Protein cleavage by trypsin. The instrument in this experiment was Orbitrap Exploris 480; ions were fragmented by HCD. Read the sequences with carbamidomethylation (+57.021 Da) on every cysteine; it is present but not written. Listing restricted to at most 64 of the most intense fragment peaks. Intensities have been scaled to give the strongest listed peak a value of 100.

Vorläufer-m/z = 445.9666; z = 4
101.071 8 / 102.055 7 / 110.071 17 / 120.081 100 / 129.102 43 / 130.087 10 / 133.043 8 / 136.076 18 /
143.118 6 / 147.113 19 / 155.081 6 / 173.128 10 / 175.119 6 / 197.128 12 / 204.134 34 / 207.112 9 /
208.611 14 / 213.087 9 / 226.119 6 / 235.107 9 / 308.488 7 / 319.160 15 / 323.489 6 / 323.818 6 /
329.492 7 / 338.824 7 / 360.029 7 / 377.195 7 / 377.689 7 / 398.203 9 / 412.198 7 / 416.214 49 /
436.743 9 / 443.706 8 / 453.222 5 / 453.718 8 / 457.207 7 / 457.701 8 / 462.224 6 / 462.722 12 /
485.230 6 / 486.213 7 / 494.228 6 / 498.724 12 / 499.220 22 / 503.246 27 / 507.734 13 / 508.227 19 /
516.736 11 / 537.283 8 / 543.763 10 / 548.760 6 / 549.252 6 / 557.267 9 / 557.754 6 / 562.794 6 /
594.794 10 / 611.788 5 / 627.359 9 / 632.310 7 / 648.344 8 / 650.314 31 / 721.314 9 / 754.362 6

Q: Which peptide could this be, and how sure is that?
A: QATPHVHCTVFSPDGK
Chance of being right: 0.99
Other contenders: none close

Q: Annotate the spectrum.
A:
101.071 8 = a1 / 102.055 7 = ? / 110.071 17 = Imm-H / 120.081 100 = Imm-F / 129.102 43 = y1-H2O / 130.087 10 = y1-NH3 / 133.043 8 = Imm-C(cam) / 136.076 18 = ? /
143.118 6 = ? / 147.113 19 = y1 / 155.081 6 = ? / 173.128 10 = ? / 175.119 6 = ? / 197.128 12 = ? / 204.134 34 = y2 / 207.112 9 = int. FS-CO /
208.611 14 = y4++ / 213.087 9 = int. PD / 226.119 6 = ? / 235.107 9 = int. FS / 308.488 7 = ? / 319.160 15 = y3 / 323.489 6 = ? / 323.818 6 = ? /
329.492 7 = ? / 338.824 7 = ? / 360.029 7 = ? / 377.195 7 = b7-H2O++ / 377.689 7 = b7-NH3++ / 398.203 9 = b4 / 412.198 7 = ? / 416.214 49 = y4 /
436.743 9 = ? / 443.706 8 = ? / 453.222 5 = ? / 453.718 8 = ? / 457.207 7 = b8-H2O++ / 457.701 8 = b8-NH3++ / 462.224 6 = ? / 462.722 12 = ? /
485.230 6 = y5-H2O / 486.213 7 = ? / 494.228 6 = ? / 498.724 12 = ? / 499.220 22 = ? / 503.246 27 = y5 / 507.734 13 = b9-H2O++ / 508.227 19 = b9-NH3++ /
516.736 11 = b9++ / 537.283 8 = ? / 543.763 10 = ? / 548.760 6 = ? / 549.252 6 = ? / 557.267 9 = b10-H2O++ / 557.754 6 = b10-NH3++ / 562.794 6 = ? /
594.794 10 = ? / 611.788 5 = ? / 627.359 9 = ? / 632.310 7 = ? / 648.344 8 = ? / 650.314 31 = y6 / 721.314 9 = ? / 754.362 6 = b7-NH3

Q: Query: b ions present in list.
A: b4 and b9.

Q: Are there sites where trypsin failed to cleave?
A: The peptide contains none.